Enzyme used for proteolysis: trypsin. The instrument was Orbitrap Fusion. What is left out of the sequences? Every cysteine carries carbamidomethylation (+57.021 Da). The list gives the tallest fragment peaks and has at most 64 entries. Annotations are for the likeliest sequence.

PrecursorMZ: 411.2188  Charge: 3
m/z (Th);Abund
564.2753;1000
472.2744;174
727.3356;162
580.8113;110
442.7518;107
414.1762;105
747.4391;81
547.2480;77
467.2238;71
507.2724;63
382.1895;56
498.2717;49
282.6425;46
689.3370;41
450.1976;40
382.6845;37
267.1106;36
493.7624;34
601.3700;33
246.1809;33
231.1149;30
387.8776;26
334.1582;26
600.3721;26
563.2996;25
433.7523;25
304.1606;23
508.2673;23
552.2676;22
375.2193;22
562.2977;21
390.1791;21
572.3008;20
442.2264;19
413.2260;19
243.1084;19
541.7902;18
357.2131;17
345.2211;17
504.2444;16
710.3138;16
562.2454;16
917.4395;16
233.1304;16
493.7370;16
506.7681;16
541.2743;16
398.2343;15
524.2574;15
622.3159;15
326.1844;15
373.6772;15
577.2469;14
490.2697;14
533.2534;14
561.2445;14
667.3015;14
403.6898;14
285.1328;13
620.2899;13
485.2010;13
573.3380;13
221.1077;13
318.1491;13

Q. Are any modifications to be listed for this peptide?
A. No, none.

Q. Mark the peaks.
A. b4++ = 243.1084 | y2 = 246.1809 | y3-H2O = 357.2131 | y3 = 375.2193 | int(HFK) = 413.2260 | int(FEH) = 414.1762 | y7-H2O++ = 433.7523 | y7++ = 442.7518 | y4 = 472.2744 | b8++ = 493.7370 | y8-H2O++ = 498.2717 | y8++ = 507.2724 | int(FEHF) = 561.2445 | y9-NH3++ = 572.3008 | y9++ = 580.8113 | y5 = 600.3721 | y6 = 747.4391

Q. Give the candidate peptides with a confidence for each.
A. {"AFEHFKPEVK": "almost certain, 99%"}